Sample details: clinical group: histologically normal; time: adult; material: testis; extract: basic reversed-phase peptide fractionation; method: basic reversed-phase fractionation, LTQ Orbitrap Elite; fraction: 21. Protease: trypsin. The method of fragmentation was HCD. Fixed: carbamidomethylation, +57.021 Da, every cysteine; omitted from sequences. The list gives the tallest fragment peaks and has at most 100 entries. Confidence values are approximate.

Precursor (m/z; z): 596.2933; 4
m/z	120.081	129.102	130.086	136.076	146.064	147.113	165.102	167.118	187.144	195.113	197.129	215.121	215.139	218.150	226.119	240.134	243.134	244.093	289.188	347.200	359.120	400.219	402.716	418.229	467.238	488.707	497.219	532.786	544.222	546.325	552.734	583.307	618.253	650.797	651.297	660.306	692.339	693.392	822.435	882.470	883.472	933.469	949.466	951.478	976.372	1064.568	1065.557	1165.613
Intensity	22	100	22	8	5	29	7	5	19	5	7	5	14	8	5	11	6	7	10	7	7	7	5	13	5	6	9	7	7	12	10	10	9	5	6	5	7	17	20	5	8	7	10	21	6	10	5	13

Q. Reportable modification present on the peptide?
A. No, there is none to report.

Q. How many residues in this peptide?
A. It contains 20 residues.

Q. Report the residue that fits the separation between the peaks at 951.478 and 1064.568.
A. gap=113.090; residue=leucine or isoleucine (L/I); residue mass=113.084

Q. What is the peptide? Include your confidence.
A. KMDQDKDDQITLEEFKEAAK
Confidence: near certain

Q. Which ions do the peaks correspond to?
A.
imm(F) 120.081
y1-H2O 129.102
y1-NH3 130.086
y1 147.113
internal IT-CO 187.144
internal IT-H2O 197.129
internal IT 215.139
y2 218.150
internal LE 243.134
internal DQ 244.093
y3 289.188
y6++ 347.200
internal DQD 359.120
y4-H2O 400.219
y7-H2O++ 402.716
y4 418.229
y8-H2O++ 467.238
b8++ 488.707
y9++ 532.786
b9-NH3++ 544.222
y5 546.325
b9++ 552.734
y10++ 583.307
b5 618.253
b11-H2O++ 650.797
b11-H2O++ 13C 651.297
y6 693.392
y7 822.435
y8-H2O 933.469
y8 951.478
y9 1064.568
y10 1165.613

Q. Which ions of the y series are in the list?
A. y1, y2, y3, y4, y5, y6, y7, y8, y9 and y10.